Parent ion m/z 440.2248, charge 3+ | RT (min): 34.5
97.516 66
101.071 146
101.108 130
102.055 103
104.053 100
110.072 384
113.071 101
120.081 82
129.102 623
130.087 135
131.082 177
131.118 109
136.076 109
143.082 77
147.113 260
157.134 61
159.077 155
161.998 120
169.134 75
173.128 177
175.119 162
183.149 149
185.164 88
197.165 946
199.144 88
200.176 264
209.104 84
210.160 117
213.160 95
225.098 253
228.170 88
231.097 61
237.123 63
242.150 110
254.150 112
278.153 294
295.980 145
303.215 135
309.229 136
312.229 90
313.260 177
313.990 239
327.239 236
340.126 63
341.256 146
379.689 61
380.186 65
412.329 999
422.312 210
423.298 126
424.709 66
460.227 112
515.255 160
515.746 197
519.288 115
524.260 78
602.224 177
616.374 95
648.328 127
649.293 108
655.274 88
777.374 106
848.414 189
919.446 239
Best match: ASLQAAEETDRK (very strong, 99%)
PTMs: none; Molecular formula: C53H91N17O22; Intensity explained: 32%; Cleavages seen: 9 of 11; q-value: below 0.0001
Peaks accounted for:
97.516 66 none
101.071 146 imm. Q
101.108 130 imm. K
102.055 103 imm. E
104.053 100 none
110.072 384 none
113.071 101 none
120.081 82 none
129.102 623 y1-H2O
130.087 135 y1-NH3
131.082 177 a2
131.118 109 none
136.076 109 none
143.082 77 none
147.113 260 y1
157.134 61 none
159.077 155 b2
161.998 120 none
169.134 75 none
173.128 177 none
175.119 162 none
183.149 149 none
185.164 88 none
197.165 946 none
199.144 88 none
200.176 264 none
209.104 84 none
210.160 117 none
213.160 95 none
225.098 253 none
228.170 88 none
231.097 61 none
237.123 63 none
242.150 110 none
254.150 112 b3-H2O
278.153 294 none
295.980 145 none
303.215 135 y2
309.229 136 none
312.229 90 none
313.260 177 none
313.990 239 none
327.239 236 none
340.126 63 none
341.256 146 none
379.689 61 none
380.186 65 y6-H2O^2+
412.329 999 none
422.312 210 none
423.298 126 none
424.709 66 y7^2+
460.227 112 y8^2+
515.255 160 y9-H2O^2+
515.746 197 y9-NH3^2+
519.288 115 y4
524.260 78 y9^2+
602.224 177 none
616.374 95 none
648.328 127 y5
649.293 108 none
655.274 88 none
777.374 106 y6
848.414 189 y7
919.446 239 y8

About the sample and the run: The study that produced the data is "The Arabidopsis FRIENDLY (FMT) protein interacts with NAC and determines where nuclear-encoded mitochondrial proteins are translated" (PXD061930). Derived from Arabidopsis thaliana. Experimental condition: material: seedlings; time: 8 days growth, 6 h biotin labelling; medium: liquid medium; extract: streptavidin-purified biotinylated proteins, on-bead trypsin digest. The peptides result from digestion with trypsin. Recorded on Q Exactive Plus.